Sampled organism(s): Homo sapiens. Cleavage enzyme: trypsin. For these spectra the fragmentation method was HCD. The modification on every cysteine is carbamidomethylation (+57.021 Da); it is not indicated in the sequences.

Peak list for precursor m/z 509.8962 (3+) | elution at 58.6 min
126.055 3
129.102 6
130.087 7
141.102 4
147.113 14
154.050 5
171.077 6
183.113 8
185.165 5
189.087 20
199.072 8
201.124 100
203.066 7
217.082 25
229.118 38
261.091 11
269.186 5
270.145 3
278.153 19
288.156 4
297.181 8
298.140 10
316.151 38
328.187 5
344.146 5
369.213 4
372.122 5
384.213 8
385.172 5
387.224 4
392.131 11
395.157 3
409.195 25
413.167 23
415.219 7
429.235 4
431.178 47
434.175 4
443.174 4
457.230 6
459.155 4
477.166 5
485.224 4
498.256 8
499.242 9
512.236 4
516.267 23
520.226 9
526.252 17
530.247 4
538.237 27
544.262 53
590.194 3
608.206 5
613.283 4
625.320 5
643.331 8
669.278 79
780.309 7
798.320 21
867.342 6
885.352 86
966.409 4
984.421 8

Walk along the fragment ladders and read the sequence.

Precursor neutral mass is 1526.667 Da (m/z 509.8962, charge state 3+).

Start at 19.018 (water plus a proton) and follow the y series from the C-terminus:
y1 147.113: +128.095 = K
y2 278.153: +131.040 = M
y3 409.195: +131.042 = M
y4 538.237: +129.042 = E
y5 669.278: +131.041 = M
y6 798.320: +129.042 = E
y7 885.352: +87.032 = S
y8 984.421: +99.069 = V
How far from the last y ion to MH+? 543.25 = an open gap

The b ladder begins at 1.007 (a proton) and is read from the N-terminus:
b2 229.118: +228.111 = a gap that may be D + L/I, or E + V, or M + P (this step gives no order)
b3 316.151: +87.033 = S
b4 431.178: +115.027 = D
b5 544.262: +113.084 = L/I
b6 643.331: +99.069 = V

These singly charged ions give only part of the sequence: (228.111 Da)SDLVSEMEMMK. Each L may be isoleucine.

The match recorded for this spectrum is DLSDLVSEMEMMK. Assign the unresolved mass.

The gap of 228.111 is DL, calculated 228.111.
Total: 1526.667 Da calculated, 1526.667 Da from the precursor.

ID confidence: 0.99
Peaks accounted for: 201.124 a2, 885.352 y7, 669.278 y5, 544.262 b5, 431.178 b4, 316.151 b3, 229.118 b2, 538.237 y4, 409.195 y3, 217.082 SE internal, 516.267 a5, 413.167 b4-18, 798.320 y6, 189.087 SE-28 internal, 278.153 y2, 526.252 b5-18, 147.113 y1, 392.131 MEM internal, 261.091 EM internal, 298.140 b3-18, 520.226 y4-18, 199.072 SE-18 internal, 984.421 y8, 643.331 b6, 130.087 y1-17, 415.219 SDLV internal, 203.066 SD internal, 780.309 y6-18, 129.102 y1-18, 867.342 y7-18, 477.166 SEME internal, 625.320 b6-18, 328.187 DLV internal, 429.235 LSDL internal, 288.156 a3, 434.175 y7-18(2+), 966.409 y8-18